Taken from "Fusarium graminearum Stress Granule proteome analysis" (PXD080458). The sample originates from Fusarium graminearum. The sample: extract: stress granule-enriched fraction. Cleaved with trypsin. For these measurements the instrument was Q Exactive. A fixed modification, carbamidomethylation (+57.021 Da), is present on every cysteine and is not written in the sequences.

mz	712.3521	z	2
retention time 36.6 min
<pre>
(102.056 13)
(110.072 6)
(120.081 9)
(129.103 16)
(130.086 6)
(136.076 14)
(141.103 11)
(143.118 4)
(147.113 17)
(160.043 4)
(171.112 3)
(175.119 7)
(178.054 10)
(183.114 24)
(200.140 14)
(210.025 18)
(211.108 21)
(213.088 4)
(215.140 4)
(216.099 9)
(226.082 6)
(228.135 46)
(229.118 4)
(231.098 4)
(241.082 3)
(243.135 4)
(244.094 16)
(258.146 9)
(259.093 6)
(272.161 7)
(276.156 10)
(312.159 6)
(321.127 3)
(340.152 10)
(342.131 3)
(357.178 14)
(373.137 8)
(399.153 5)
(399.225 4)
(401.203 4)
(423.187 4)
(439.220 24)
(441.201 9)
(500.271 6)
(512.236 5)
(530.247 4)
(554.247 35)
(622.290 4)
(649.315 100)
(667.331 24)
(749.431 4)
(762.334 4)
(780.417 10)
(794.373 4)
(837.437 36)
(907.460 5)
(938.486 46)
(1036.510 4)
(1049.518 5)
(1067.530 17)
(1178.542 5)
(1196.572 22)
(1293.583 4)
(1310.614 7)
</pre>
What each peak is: immonium E 102.06, y1-H2O 129.10, y1-NH3 130.09, immonium Y 136.08, int(GL-CO) 143.12, y1 147.11, int(GL) 171.11, a2 200.14, b2-NH3 211.11, int(ET-H2O) 213.09, int(NE-CO) 216.10, int(NE-H2O) 226.08, b2 228.14, int(ID) 229.12, int(ET) 231.10, int(EE-H2O) 241.08, int(NE) 244.09, y2-H2O 258.15, int(EE) 259.09, int(TGL) 272.16, y2 276.16, b3-NH3 340.15, b3 357.18, int(NEE) 373.14, int(GLID) 399.23, int(ETGL) 401.20, y3 439.22, y4 554.25, y5-H2O 649.32, y5 667.33, y6 780.42, y7 837.44, y8 938.49, y9-H2O 1049.52, y9 1067.53, y10 1196.57, y11-NH3 1293.58, y11 1310.61
Matches:
- LNEETGLIDYEK 99%
PTMs: none | Molecular formula: C62H98N14O24 | Calculated mass: 1422.6878 Da | Precursor mass error: +1.3 ppm | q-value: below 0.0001 | Source protein: Serine hydroxymethyltransferase (FUG_LOCUS814, A0A2H3G573) | Organism: Gibberella zeae | Observed mass: 1422.690 Da